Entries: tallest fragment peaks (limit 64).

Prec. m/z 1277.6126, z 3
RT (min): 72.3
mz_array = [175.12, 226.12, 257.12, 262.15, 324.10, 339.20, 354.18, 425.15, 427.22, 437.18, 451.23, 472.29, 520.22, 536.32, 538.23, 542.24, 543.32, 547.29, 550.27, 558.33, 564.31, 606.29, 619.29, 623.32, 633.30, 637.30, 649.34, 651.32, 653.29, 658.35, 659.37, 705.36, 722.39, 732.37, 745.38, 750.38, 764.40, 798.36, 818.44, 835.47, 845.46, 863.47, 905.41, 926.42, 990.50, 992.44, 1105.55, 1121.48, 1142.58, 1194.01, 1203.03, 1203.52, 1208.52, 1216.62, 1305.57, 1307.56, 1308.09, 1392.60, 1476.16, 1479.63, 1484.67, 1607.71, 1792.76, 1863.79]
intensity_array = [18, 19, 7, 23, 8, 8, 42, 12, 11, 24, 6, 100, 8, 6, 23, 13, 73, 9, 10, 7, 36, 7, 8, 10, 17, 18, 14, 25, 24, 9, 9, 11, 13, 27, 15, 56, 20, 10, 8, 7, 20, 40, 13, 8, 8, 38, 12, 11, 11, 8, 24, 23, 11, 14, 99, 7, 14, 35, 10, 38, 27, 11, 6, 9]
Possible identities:
  VLTC(cam)YLLPQQPLPSLEDAGQQSSPSESC(cam)SDAPLSR - secure, 99%
Elemental formula: C162H260N44O59S2
Theoretical neutral mass: 3829.8139 Da
Backbone bonds with an ion: 21 of 34
From protein: Protein scribble homolog (Scrib, Q80U72)
Protein's organism: Mus musculus
Measured neutral mass: 3829.816 Da
Order not fixed by the main ion series: V1-Y5, P8-Q10, P11-L12, P13-D17, G19-Q20, P32-L33
Peak labels: 175.12 y1 | 262.15 y2 | 472.29 y4 | 543.32 y5 | 658.35 y6 | 745.38 y7 | 905.41 y8 | 992.44 y9 | 1121.48 y10 | 1208.52 y11 | 1305.57 y12 | 653.29 y12 2+ | 1392.60 y13 | 1479.63 y14 | 1607.71 y15 | 1792.76 y17 | 1863.79 y18 | 1203.03 y23 2+ | 1308.09 y25 2+ | 1484.67 y28 2+ | 637.30 b5 | 750.38 b6 | 863.47 b7 | 1194.01 y23-H2O 2+ | 1476.16 y28-NH3 2+ | 619.29 b5-H2O | 732.37 b6-H2O | 845.46 b7-H2O | 722.39 a6 | 835.47 a7 | 226.12 internal PQ | 257.12 internal QQ | 324.10 internal C(cam)Y | 339.20 internal LPQ | 354.18 internal PQQ | 425.15 internal TC(cam)Y | 427.22 internal PSLE | 437.18 internal C(cam)YL | 451.23 internal PQQP | 538.23 internal LTC(cam)Y | 542.24 internal PSLED | 550.27 internal C(cam)YLL | 564.31 internal PQQPL | 1203.52 y23 2+ isotope

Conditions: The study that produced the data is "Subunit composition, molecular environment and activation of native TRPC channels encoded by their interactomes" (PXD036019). The study covers Mus musculus and Rattus norvegicus. The sample: material: brain plasma membrane-enriched fraction; genotype: TRPC1 knockout; treatment: affinity purification with anti-TRPC1 antibodies (1A+1B); extract: solubilised in ComplexioLyte CL-91. The peptides come from proteins digested with trypsin.